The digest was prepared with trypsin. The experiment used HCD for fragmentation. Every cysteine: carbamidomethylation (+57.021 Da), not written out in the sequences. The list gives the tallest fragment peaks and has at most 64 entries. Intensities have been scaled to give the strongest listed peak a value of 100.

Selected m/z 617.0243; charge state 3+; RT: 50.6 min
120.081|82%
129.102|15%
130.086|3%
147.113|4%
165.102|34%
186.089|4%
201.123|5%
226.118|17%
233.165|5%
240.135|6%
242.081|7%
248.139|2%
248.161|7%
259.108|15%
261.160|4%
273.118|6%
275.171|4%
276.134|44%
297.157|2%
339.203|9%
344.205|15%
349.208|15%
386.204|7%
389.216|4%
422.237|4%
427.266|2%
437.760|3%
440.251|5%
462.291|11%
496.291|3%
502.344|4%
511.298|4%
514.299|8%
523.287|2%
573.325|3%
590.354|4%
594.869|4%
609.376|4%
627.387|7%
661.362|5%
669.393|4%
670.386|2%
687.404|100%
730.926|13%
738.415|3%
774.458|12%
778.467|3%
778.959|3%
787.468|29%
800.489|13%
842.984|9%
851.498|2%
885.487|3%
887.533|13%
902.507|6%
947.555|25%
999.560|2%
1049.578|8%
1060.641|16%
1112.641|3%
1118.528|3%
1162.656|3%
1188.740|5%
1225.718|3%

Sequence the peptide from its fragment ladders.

The precursor sits at m/z 617.0243 with charge 3+, so the neutral mass is 1848.051 Da.

y series, reading in from the C-terminus, initial value water plus a proton (19.018):
y1 147.113: +128.095 = K
y2 248.161: +101.048 = T
y3 349.208: +101.047 = T
y4 462.291: +113.083 = L/I
y5 590.354: +128.063 = Q
y6 687.404: +97.050 = P
y7 800.489: +113.085 = L/I
y8 947.555: +147.066 = F
y9 1060.641: +113.086 = L/I
y10 1188.740: +128.099 = K
From: last y ion; to: whole peptide (MH+); difference: 660.32 = a stretch that the mass alone does not identify

Starting from a proton (1.007), the b series reads from the N-terminus:
b2 276.134: +275.127 = a gap, perhaps F + Q, or K + M(+15.99)
b3 389.216: +113.082 = L/I
b ion 902.507: +513.291 = a stretch that the mass alone does not identify
b ion 1049.578: +147.071 = F
b ion 1162.656: +113.078 = L/I

b 389.216 plus y 1188.740 differs from the neutral mass plus two protons by 272.11 = a stretch that the mass alone does not identify

Partial sequence: [275.127 Da]L[272.11 Da]KLFLPQLTTK. Read L as L or I.

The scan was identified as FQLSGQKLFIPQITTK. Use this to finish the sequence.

275.127 = FQ (calculated 275.127)
272.11 = SGQ (calculated 272.112)
Its calculated mass is 1848.051 Da, and the precursor gives 1848.051.

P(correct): 0.99
Fragment annotation: 120.081 immonium F | 129.102 y1-H2O | 130.086 y1-NH3 | 147.113 y1 | 186.089 internal GQ | 201.123 internal LS | 226.118 internal PQ | 233.165 internal LF-CO | 248.139 a2 | 248.161 y2 | 259.108 b2-NH3 | 261.160 internal LF | 273.118 internal SGQ | 276.134 b2 | 339.203 internal IPQ | 344.205 y6²⁺ | 349.208 y3 | 386.204 internal QLSG | 389.216 b3 | 427.266 internal GQKL | 440.251 internal PQIT | 462.291 y4 | 573.325 y5-NH3 | 590.354 y5 | 594.869 y10²⁺ | 669.393 y6-H2O | 687.404 y6 | 730.926 y13²⁺ | 778.467 y14-H2O²⁺ | 778.959 y14-NH3²⁺ | 787.468 y14²⁺ | 800.489 y7 | 851.498 y15²⁺ | 885.487 b8-NH3 | 902.507 b8 | 947.555 y8 | 1049.578 b9 | 1060.641 y9 | 1162.656 b10 | 1188.740 y10